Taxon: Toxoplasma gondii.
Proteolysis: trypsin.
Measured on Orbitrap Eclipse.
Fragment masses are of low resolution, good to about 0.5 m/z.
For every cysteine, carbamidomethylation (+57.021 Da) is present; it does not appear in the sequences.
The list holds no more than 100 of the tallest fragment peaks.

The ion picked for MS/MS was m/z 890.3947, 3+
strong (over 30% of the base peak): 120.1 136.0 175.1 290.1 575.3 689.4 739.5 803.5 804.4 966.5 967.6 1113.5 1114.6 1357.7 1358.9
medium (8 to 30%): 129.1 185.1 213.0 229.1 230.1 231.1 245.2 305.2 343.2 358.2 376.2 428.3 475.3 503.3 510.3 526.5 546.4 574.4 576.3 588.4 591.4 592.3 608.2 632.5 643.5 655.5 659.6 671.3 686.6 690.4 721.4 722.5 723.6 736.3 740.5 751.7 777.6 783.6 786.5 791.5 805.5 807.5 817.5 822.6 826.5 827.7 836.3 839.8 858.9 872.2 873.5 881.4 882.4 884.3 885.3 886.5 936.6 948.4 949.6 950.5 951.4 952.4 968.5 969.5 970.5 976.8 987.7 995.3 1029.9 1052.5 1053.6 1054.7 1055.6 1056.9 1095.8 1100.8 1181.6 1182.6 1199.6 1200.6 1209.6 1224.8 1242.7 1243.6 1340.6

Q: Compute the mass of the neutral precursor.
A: Take the m/z, subtract 1.00728, multiply what remains by 3, and you get 2668.162 Da.

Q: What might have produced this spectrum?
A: QTTNFFTETELDEFYNGENVDR, probability 0.99

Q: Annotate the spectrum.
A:
- imm F, 120.1
- imm Y, 136.0
- y1, 175.1
- y2, 290.1
- b4-NH3, 428.3
- y4, 503.3
- b5-NH3, 575.3
- b5-NH3 isotope, 576.3
- b5, 592.3
- y5, 632.5
- y6, 689.4
- y6 isotope, 690.4
- b6-H2O, 721.4
- b6, 739.5
- b6 isotope, 740.5
- y7-NH3, 786.5
- y7, 803.5
- y8, 966.5
- y8 isotope, 967.6
- b8, 969.5
- b8 isotope, 970.5
- b9-H2O, 1052.5
- y9, 1113.5
- y9 isotope, 1114.6
- b10-H2O or b20-H2O++, 1181.6
- b10-NH3, 1182.6
- b10, 1199.6
- y10, 1242.7
- y10 isotope, 1243.6
- y11, 1357.7
- y11 isotope, 1358.9

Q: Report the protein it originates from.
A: Rhoptry neck protein RON3 (RON3, S8EX30), residues 439 to 460; number of other genes with the same peptide: 1.

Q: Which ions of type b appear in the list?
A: b5, b6, b8 and b10.

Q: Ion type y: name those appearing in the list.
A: y1, y2, y4, y5, y6, y7, y8, y9, y10 and y11.

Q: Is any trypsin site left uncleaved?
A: It has none.